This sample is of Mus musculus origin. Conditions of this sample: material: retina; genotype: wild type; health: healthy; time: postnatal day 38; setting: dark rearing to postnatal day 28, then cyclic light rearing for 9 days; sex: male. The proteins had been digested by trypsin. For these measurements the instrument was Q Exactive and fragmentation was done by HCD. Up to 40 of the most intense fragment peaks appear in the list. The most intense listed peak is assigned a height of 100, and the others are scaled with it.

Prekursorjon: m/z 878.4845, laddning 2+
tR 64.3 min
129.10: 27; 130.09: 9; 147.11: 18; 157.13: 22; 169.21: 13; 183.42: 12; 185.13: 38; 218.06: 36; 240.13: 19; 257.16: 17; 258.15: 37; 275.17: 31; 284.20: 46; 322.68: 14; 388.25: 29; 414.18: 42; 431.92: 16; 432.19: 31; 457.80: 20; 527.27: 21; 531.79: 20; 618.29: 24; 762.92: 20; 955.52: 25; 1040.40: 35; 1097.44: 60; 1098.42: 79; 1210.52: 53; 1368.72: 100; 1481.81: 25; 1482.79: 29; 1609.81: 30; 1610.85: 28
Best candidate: AIVVGERTEGGALDLQK
Estimated confidence: highly likely, 90%
Molecular formula: C75H130N22O26
Calculated mass: 1754.9527 Da
Precursor mass error: +1.0 ppm
Explained intensity: 41%
Bond coverage: 6 of 16
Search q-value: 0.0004
Peak identities: {"147.11": "y1+ +K", "275.17": "y2+ +Q", "388.25": "y3+ +L", "185.13": "b2+ +AI", "284.20": "b3+ +V", "955.52": "b9+", "1368.72": "b14+", "1481.81": "b15+ +L", "129.10": "y1-H2O+", "130.09": "y1-NH3+", "257.16": "y2-H2O+", "258.15": "y2-NH3+", "157.13": "a2+"}